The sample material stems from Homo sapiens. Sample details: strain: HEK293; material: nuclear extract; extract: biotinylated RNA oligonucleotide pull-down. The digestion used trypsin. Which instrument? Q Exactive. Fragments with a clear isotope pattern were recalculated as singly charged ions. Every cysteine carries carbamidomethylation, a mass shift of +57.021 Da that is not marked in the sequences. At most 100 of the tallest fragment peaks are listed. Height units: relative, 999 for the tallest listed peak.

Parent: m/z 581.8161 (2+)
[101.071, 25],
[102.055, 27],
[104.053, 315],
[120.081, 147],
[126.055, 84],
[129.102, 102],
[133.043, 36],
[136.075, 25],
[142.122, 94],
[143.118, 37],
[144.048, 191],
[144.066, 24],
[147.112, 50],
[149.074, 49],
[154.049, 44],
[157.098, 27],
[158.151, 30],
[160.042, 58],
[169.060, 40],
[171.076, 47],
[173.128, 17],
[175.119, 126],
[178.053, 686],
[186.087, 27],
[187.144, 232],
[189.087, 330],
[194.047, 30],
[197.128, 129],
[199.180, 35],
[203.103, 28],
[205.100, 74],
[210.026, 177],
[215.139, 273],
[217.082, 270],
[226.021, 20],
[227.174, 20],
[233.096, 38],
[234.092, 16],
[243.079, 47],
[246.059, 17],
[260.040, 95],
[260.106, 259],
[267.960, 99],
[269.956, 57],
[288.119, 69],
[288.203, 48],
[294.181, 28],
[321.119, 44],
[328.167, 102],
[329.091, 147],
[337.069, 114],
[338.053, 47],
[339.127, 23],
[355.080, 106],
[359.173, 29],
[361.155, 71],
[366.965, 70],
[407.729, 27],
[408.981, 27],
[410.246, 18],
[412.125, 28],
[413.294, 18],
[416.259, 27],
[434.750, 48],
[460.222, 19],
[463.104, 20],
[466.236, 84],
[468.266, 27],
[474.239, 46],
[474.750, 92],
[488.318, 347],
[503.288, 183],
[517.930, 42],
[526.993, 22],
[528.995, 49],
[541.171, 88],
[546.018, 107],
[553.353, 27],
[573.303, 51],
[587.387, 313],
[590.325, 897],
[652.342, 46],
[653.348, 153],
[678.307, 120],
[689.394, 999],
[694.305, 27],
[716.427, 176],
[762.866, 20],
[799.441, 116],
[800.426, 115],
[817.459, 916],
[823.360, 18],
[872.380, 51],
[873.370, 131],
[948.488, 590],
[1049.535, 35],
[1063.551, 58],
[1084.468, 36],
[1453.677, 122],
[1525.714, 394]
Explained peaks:
- y1, 175.119
- y3, 416.259
- y4, 503.288
- y5, 590.325
- y6, 689.394
- y7, 817.459
- y8, 948.488
- y8^2+, 474.750
- y9, 1049.535
- b2, 215.139
- b4, 474.239
- b5, 573.303
- y7-H2O, 799.441
- y7-NH3, 800.426
- y8-NH3^2+, 466.236
- b2-H2O, 197.128
- b3-H2O, 328.167
- a2, 187.144
- internal TM-CO, 205.100
- internal TM, 233.096
- internal MQ, 260.106
- internal MQV, 359.173
- internal TMQ, 361.155
- internal TMQV, 460.222
- immonium Q, 101.071
- immonium M, 104.053
Potential peptides:
* LTMQVSSLQR, 98%
Modifications: none | Elemental formula: C48H87N15O16S | Theoretical neutral mass: 1161.6176 Da | Mass error: +0.0 ppm | Matched intensity: 48% | Organism: Homo sapiens | Precursor neutral mass: 1161.618 Da | Order taken from the database: L8-Q9